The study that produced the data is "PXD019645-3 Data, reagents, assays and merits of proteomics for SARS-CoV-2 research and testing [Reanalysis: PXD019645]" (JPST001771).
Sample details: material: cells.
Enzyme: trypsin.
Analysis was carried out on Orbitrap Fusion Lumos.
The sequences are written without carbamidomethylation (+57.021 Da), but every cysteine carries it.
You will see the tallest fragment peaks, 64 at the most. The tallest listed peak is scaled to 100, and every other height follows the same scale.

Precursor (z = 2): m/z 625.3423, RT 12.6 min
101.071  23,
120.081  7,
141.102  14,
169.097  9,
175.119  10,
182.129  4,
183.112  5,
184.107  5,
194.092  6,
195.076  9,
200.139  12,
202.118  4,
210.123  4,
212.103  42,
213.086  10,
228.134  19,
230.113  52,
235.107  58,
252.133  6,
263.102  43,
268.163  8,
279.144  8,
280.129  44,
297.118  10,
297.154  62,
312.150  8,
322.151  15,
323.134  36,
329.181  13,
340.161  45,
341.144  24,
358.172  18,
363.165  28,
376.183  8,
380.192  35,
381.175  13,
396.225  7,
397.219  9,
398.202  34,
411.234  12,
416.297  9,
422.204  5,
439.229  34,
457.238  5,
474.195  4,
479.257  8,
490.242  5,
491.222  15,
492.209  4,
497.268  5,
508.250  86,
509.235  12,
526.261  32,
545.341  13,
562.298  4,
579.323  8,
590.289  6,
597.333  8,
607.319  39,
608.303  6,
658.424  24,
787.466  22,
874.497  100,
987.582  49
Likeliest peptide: DFLSELELKR
Certainty: 0.99
Modifications: none | Formula: C56H92N14O18 | Calculated monoisotopic mass: 1248.6714 Da | Precursor mass error: -1.1 ppm | Intensity explained: 28% | Backbone bonds with an ion: 7 of 9 | Precursor neutral mass: 1248.670 Da | Order taken from the database: D1-F2, L8-K9
Assignments:
| m/z | ion |
|---|---|
| 120.081 | imm(F) |
| 175.119 | y1 |
| 235.107 | a2 |
| 263.102 | b2 |
| 358.172 | b3-H2O |
| 376.183 | b3 |
| 416.297 | y3 |
| 545.341 | y4 |
| 658.424 | y5 |
| 787.466 | y6 |
| 874.497 | y7 |
| 987.582 | y8 |